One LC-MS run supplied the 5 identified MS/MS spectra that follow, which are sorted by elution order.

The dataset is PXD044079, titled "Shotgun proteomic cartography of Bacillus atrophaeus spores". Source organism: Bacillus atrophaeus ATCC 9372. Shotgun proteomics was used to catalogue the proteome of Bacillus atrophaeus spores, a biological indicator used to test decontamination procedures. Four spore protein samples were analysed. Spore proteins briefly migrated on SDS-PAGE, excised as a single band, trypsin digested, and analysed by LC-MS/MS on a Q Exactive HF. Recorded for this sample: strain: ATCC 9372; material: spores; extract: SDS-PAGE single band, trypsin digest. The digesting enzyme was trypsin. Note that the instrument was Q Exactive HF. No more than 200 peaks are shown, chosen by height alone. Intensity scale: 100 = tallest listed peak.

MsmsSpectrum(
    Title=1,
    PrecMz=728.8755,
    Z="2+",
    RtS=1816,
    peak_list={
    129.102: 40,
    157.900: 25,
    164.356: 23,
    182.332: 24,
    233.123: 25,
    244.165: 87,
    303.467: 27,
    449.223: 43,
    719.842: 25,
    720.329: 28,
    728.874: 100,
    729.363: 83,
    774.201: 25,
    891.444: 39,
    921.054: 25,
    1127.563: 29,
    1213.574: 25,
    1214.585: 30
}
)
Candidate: SGGKHVFLEEEPK (90%)
Explained intensity: 56%
Annotated peaks:
129.102: y1-H2O
244.165: y2
449.223: b5-H2O
728.874: precursor²⁺
891.444: y7
1127.563: y9
1213.574: b11
1214.585: b11 13C

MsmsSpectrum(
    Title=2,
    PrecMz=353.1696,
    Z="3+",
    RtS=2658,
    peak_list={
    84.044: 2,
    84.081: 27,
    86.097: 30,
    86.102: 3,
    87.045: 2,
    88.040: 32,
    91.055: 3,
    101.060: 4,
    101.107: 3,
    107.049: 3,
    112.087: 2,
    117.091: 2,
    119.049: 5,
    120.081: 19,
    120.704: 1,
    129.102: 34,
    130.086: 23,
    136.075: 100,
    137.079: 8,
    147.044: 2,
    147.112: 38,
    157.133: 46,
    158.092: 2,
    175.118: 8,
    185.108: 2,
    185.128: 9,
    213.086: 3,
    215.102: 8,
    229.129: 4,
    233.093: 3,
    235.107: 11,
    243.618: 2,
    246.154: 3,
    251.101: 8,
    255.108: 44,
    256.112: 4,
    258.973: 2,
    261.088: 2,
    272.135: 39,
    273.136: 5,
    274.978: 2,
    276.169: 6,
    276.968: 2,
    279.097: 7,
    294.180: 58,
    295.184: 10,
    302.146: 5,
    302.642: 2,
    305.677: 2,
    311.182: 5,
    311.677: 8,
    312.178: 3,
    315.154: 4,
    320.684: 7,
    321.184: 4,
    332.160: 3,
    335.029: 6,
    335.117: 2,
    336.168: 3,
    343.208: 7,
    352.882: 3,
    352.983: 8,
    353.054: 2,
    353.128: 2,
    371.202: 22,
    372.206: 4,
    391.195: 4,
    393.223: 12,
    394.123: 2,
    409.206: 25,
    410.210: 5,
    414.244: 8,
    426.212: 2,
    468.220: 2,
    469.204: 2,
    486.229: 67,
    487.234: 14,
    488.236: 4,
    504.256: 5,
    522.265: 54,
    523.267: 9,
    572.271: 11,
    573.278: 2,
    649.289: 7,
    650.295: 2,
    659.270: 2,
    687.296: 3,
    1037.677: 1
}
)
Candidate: DRVDYDFK (99%)
Explained intensity: 69%
Annotated peaks:
84.081: Imm-K-NH3
88.040: a1
101.107: Imm-K
112.087: Imm-R-NH3
120.081: Imm-F
129.102: y1-H2O
130.086: y1-NH3
136.075: Imm-Y
137.079: Imm-Y 13C
147.112: y1
215.102: internal VD
235.107: b4-NH3²⁺
243.618: b4²⁺
251.101: internal DY-CO
255.108: b2-NH3
256.112: b2-NH3 13C
272.135: b2
273.136: b2 13C
276.169: y2-H2O
279.097: internal DY
294.180: y2
295.184: y2 13C
343.208: a3
371.202: b3
372.206: b3 13C
391.195: y3-H2O
394.123: internal DYD
409.206: y3
410.210: y3 13C
468.220: b4-H2O
469.204: b4-NH3
486.229: b4
487.234: b4 13C
488.236: b4 13C2
572.271: y4
573.278: y4 13C
649.289: b5
650.295: b5 13C
687.296: y5

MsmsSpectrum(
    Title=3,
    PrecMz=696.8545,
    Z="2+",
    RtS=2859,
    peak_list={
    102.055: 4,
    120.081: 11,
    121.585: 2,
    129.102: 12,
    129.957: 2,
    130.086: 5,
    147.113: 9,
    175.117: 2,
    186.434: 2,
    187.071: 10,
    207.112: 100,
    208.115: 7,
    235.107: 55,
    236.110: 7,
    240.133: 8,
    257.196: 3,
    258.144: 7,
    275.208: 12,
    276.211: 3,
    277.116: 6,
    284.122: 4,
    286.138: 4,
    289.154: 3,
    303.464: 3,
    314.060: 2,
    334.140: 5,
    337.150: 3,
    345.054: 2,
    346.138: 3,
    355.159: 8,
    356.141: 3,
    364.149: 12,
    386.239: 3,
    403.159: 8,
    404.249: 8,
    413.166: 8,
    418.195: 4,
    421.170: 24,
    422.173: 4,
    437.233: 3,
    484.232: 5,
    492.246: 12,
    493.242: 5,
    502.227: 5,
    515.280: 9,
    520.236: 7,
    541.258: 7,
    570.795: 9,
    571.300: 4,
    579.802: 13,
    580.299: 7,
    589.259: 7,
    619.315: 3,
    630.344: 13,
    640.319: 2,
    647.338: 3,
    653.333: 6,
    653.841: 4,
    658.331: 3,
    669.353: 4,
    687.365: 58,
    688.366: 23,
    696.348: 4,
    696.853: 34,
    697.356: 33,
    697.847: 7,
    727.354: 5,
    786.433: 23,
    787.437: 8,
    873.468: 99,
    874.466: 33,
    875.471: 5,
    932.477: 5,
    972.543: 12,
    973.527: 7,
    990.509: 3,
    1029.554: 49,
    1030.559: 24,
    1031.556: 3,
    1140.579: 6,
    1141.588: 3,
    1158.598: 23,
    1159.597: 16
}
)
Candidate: SFEGVSVGPEEKK (99%)
Explained intensity: 89%
Annotated peaks:
102.055: Imm-E
120.081: Imm-F
129.102: y1-H2O
130.086: y1-NH3
147.113: y1
187.071: internal EG
207.112: a2
208.115: a2 13C
235.107: b2
236.110: b2 13C
240.133: internal EK-H2O
257.196: y2-H2O
258.144: internal EK
275.208: y2
276.211: y2 13C
277.116: internal FE
284.122: internal GPE
286.138: internal EGV
334.140: internal FEG
346.138: b3-H2O
356.141: internal PEE
364.149: b3
386.239: y3-H2O
403.159: b4-H2O
404.249: y3
413.166: internal GPEE
421.170: b4
422.173: b4 13C
437.233: y8²⁺
492.246: a5
502.227: b5-H2O
515.280: y10²⁺
520.236: b5
570.795: y11-H2O²⁺
571.300: y11-H2O²⁺ 13C
579.802: y11²⁺
580.299: y11²⁺ 13C
589.259: b6-H2O
630.344: y5
653.333: y12²⁺
653.841: y12²⁺ 13C
669.353: y6-H2O
687.365: y6
688.366: y6 13C
696.853: precursor²⁺
697.356: precursor²⁺ 13C
786.433: y7
787.437: y7 13C
873.468: y8
874.466: y8 13C
875.471: y8 13C2
1029.554: y10
1030.559: y10 13C
1031.556: y10 13C2
1140.579: y11-H2O
1141.588: y11-H2O 13C
1158.598: y11
1159.597: y11 13C

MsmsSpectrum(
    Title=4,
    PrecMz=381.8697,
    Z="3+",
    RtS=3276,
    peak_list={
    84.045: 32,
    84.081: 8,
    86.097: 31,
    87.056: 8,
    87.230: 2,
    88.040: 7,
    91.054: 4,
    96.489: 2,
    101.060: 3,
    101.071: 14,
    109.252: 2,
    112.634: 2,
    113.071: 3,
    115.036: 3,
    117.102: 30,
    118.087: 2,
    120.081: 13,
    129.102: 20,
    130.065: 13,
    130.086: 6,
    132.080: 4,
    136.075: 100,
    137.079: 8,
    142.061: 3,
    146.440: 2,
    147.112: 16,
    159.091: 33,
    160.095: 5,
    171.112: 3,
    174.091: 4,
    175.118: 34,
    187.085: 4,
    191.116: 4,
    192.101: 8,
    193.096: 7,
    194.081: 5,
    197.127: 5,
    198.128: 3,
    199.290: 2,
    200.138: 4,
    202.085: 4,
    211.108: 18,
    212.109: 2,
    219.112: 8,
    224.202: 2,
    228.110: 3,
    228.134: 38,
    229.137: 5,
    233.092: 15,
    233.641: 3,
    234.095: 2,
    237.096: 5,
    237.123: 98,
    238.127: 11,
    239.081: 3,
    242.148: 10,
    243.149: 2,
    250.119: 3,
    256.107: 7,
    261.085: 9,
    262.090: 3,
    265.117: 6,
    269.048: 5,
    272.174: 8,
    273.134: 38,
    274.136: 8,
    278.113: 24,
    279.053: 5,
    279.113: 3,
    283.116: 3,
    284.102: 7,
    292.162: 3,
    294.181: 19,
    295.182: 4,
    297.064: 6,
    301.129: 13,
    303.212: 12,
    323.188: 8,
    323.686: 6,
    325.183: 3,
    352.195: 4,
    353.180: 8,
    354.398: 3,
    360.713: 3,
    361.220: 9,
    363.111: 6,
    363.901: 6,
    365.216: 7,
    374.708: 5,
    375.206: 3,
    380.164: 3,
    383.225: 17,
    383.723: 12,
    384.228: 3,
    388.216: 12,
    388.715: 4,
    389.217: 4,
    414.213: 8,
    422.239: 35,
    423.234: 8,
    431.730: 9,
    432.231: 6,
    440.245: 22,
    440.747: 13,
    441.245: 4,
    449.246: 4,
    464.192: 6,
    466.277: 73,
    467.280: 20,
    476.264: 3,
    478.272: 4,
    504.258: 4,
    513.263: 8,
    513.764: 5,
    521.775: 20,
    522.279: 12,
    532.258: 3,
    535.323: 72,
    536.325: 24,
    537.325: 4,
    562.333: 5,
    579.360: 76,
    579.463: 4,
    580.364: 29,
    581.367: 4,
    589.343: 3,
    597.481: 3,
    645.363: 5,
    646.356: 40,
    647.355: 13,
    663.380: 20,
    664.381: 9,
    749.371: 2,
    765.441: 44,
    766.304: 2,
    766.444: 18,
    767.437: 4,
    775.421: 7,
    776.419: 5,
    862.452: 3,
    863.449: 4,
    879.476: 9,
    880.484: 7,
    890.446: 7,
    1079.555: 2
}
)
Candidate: TYNWIYKR (99%)
Explained intensity: 51%
Annotated peaks:
84.081: Imm-K-NH3
86.097: Imm-L/I
87.056: Imm-N
136.075: Imm-Y
137.079: Imm-Y 13C
159.091: Imm-W
160.095: Imm-W 13C
175.118: y1
233.641: y3²⁺
237.123: a2
238.127: a2 13C
250.119: internal YN-CO
265.117: b2
273.134: internal NW-CO
274.136: internal NW-CO 13C
278.113: internal YN
279.113: internal YN 13C
292.162: internal YK
301.129: internal NW
303.212: y2
374.708: y5-NH3²⁺
375.206: y5-NH3²⁺ 13C
414.213: internal NWI
431.730: y6-NH3²⁺
432.231: y6-NH3²⁺ 13C
440.245: y6²⁺
440.747: y6²⁺ 13C
441.245: y6²⁺ 13C2
449.246: y3-NH3
464.192: internal YNW
466.277: y3
467.280: y3 13C
513.263: y7-NH3²⁺
513.764: y7-NH3²⁺ 13C
521.775: y7²⁺
522.279: y7²⁺ 13C
562.333: y4-NH3
579.360: y4
580.364: y4 13C
581.367: y4 13C2
765.441: y5
766.444: y5 13C
862.452: y6-NH3
863.449: y6-NH3 13C
879.476: y6
880.484: y6 13C

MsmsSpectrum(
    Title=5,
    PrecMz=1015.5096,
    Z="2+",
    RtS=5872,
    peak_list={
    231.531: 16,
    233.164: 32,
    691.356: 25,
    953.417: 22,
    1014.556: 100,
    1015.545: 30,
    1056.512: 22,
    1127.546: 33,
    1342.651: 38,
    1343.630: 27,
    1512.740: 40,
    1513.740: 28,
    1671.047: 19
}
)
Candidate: FLEGAGLSQATTYSLTNEK (90%)
Explained intensity: 42%
Annotated peaks:
233.164: a2
691.356: y6
1056.512: y9
1127.546: y10
1512.740: y14
1513.740: y14 13C